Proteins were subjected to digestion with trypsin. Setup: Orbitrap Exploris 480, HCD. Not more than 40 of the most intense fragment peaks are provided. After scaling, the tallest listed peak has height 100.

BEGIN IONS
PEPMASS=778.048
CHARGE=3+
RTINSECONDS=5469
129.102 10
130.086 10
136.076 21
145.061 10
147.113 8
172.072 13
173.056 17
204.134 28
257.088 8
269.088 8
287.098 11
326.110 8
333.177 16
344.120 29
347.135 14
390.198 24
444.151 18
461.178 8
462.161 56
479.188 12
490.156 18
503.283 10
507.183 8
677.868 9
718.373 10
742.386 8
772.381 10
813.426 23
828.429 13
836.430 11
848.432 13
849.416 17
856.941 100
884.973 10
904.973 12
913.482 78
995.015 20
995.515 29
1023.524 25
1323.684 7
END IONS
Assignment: DGNGYISAAELRHVMTNLGE(cam)K (0.75)
Neutral mass: 2331.122 Da
Fragment ions:
y1 +K 147.113
y2 +E(cam) 333.177
y3 +G 390.198
y4 +L 503.283
y6 +TN 718.373
y7 +M 849.416
y11++ 677.868
y12++ +E 742.386
y14++ +AA 813.426
y15++ +S 856.941
y16++ +I 913.482
y17++ +Y 995.015
y18++ +G 1023.524
b2 +DG 173.056
b3 +N 287.098
b4 +G 344.120
b5 +Y 507.183
y1-H2O 129.102
y1-NH3 130.086
y15-NH3++ 848.432
y16-NH3++ 904.973
b3-H2O 269.088
b4-H2O 326.110
b5-NH3 490.156
a2 145.061
a5 479.188
precursor-NH3+++ 772.381
int. GN 172.072
imm. Y 136.076
y17++ isotope 995.515